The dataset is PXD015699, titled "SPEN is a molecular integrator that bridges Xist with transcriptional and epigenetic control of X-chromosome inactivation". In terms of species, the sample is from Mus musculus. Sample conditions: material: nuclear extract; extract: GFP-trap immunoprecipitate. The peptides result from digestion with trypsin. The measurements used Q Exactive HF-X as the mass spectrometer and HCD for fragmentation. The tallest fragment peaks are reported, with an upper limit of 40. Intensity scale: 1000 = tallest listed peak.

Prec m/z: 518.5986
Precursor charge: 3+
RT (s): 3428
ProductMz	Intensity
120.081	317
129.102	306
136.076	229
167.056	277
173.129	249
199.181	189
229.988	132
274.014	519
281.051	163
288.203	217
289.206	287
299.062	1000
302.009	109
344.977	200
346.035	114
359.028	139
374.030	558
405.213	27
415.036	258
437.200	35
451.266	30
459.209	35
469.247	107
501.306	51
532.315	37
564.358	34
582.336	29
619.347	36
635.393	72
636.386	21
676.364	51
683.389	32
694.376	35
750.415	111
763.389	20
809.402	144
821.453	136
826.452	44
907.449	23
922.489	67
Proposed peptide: SLGFLESGSGSGGGTLK (0.90)
Modifications: none | Calculated mass: 1552.7733 Da | Precursor mass error: +0.4 ppm | Intensity explained: 17% | Bonds covered: 6 of 16 | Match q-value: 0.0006 | Precursor neutral mass: 1552.774 Da | Order not fixed by the main ion series: S1-F4, L5-E6, S7-G8, G12-K17
Ions assigned: 120.081 immonium F, 129.102 y1-H2O, 173.129 a2, 405.213 b4, 532.315 y6, 619.347 y7, 676.364 y8, 763.389 y9, 907.449 y11